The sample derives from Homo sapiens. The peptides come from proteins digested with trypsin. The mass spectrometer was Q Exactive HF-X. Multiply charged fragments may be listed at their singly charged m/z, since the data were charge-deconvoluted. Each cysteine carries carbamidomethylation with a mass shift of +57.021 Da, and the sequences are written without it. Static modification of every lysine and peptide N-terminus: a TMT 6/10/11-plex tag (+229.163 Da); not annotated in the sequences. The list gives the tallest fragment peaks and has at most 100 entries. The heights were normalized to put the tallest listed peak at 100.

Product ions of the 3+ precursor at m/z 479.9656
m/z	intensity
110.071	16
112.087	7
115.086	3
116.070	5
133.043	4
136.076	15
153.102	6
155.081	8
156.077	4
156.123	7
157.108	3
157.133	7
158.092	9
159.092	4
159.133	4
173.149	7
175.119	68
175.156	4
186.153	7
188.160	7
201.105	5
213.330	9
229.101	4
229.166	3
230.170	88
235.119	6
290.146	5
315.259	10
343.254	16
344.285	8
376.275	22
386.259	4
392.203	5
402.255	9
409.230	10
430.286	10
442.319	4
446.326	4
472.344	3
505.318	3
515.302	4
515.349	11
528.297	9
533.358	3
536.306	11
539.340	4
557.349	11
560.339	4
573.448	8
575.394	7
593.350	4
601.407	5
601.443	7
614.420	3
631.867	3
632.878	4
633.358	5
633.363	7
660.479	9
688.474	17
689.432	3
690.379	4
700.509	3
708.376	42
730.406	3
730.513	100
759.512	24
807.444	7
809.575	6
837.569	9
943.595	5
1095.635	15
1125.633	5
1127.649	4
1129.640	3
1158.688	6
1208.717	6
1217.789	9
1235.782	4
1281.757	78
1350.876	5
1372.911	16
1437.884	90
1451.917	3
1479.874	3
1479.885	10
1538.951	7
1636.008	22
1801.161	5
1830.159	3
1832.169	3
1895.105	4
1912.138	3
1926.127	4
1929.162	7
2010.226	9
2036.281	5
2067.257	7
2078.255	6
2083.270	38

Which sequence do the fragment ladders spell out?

The precursor appears at m/z 479.9656 with charge 3+; its neutral mass is 1436.875 Da.

y ladder (C-terminus first), start = water + proton (19.018):
y1 175.119: +156.101 = R
y(n) 730.513: +555.394 = a gap of unknown composition
y(n) 1095.635: +365.122 = a gap of unknown composition
The last y ion falls 342.25 short of MH+, which corresponds to L/I with the terminal +229.16

Stepping through the b ions from the N-terminus, beginning from a proton (1.007):
b1 343.254: +342.247 = L/I with the terminal +229.16
b2 430.286: +87.032 = S
b3 593.350: +163.064 = Y
b4 708.376: +115.026 = D
b5 807.444: +99.068 = V
Spacing between the final b ion and MH+ minus water: 612.43 = a gap of unknown composition

Given the precursor mass, the b ion at 807.444 and the y ion at 175.119 break bonds that are 456.33 apart: perhaps K(+229.16) + V (order unknown)

What the steps support is LSYDV[456.33]R; they leave the rest open. L = Leu or Ile.

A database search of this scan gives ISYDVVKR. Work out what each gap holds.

VK(tmt) accounts for the 456.33 gap (calc. 456.326).
The whole peptide comes to 1436.876 Da, against 1436.875 measured.

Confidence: confident
What each peak is: {"y4": 730.513, "p": 1437.884, "intact tag": 230.170, "y1": 175.119, "b4": 708.376, "b1": 343.254, "y7": 1095.635, "imm. Y": 136.076, "y2-NH3": 515.349, "b2": 430.286, "a1": 315.259, "y1-NH3": 158.092, "imm. R-NH3": 112.087, "b5": 807.444, "b3": 593.350, "y3-NH3": 614.420, "y1-H2O": 157.108}